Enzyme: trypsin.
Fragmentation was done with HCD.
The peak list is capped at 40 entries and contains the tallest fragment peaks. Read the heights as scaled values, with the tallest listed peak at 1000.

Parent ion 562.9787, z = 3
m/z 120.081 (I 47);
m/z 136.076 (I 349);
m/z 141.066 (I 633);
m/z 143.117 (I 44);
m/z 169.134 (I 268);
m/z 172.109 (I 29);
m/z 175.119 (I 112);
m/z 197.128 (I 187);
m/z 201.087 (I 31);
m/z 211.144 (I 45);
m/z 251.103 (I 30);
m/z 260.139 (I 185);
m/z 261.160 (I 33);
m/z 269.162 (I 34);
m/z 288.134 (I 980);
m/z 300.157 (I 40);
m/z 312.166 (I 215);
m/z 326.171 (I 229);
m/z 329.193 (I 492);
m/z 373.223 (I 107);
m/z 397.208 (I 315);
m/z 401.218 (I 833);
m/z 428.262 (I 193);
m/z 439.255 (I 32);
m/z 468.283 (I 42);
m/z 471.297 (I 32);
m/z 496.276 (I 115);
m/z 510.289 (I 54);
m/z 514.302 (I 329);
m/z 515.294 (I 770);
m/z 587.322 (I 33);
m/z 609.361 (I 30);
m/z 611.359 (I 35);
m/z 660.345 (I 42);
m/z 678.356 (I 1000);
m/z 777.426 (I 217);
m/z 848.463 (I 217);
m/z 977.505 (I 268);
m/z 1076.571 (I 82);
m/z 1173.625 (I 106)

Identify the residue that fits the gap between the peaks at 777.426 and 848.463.
The spacing of 71.037 matches alanine (A), whose residue mass is 71.037.

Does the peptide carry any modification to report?
Yes: carbamylation on the N-terminus.

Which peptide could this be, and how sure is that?
* (+43.01)-PFLLPVEAVYSVPGR (near certain)

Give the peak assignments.
mz,ion
120.081,imm. F
136.076,imm. Y
141.066,b1
169.134,internal PV-CO
175.119,y1
197.128,internal PV
201.087,internal EA
211.144,internal LP
251.103,internal YS
260.139,a2
261.160,internal FL
288.134,b2
300.157,internal VEA
312.166,y3-NH3
326.171,internal PVE
329.193,y3
373.223,a3
397.208,internal PVEA
401.218,b3
428.262,y4
439.255,internal LPVE
471.297,internal FLLP
496.276,internal PVEAV
514.302,b4
515.294,y5
587.322,y11²⁺
611.359,b5
660.345,y6-H2O
678.356,y6
777.426,y7
848.463,y8
977.505,y9
1076.571,y10
1173.625,y11

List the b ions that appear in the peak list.
b1, b2, b3, b4 and b5.